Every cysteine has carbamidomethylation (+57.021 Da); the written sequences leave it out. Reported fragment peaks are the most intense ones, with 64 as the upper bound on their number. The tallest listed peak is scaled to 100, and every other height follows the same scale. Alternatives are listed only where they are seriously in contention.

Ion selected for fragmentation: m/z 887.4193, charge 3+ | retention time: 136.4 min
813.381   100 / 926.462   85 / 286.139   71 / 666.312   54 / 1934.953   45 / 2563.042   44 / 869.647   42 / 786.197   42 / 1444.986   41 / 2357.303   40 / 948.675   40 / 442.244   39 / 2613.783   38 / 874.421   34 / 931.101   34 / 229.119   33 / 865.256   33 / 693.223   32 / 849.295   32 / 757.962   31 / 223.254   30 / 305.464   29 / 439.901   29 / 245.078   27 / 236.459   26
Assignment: AVDLQEAQTYADDNSLLFMETSAK
Chance of being right: 0.60
Measured neutral mass: 2659.236 Da
What each peak is: 286.139 is b3; 666.312 is y6; 813.381 is y7; 926.462 is y8

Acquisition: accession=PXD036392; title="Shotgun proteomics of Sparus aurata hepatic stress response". This sample is of Sparus aurata origin. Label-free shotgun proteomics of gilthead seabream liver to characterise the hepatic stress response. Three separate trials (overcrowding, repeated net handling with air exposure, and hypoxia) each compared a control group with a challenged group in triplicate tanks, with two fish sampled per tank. Digestion of the proteins employed trypsin. Measurements were performed with Q Exactive as the instrument.